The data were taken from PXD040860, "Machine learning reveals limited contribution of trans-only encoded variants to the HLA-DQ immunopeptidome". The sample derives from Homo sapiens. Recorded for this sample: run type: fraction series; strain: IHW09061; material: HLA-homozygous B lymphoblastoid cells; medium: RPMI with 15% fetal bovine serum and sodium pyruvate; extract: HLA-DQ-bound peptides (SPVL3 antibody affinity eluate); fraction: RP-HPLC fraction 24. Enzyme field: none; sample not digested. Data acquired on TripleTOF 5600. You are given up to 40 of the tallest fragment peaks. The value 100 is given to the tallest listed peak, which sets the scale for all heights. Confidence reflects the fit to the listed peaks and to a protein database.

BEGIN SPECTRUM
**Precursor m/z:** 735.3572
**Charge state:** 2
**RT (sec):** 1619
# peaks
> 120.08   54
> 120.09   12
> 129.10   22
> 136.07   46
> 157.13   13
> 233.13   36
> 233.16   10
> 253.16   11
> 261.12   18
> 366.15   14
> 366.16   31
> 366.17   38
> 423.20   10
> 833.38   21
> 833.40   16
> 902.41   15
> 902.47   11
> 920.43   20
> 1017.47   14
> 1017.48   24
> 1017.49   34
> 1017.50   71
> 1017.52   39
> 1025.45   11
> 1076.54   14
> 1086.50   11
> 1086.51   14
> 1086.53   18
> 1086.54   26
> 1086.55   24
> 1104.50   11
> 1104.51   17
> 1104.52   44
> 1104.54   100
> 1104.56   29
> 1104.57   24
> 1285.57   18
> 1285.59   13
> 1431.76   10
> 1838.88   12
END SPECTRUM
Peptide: AIFLRDWDSPYS, highly likely, 90%
Modifications: none
Precursor mass error: +0.8 ppm
Matched intensity: 28%
Organism: Homo sapiens
Residues the ladder does not order: A1-I2, F3-L4, R5-D8, P10-S12
Labelled peaks:
  366.17 y3
  1025.45 y8
  1285.59 y10
  1017.52 b8
  1104.56 b9
  1086.54 b9-H2O
  157.13 a2
  120.08 imm. F
  136.07 imm. Y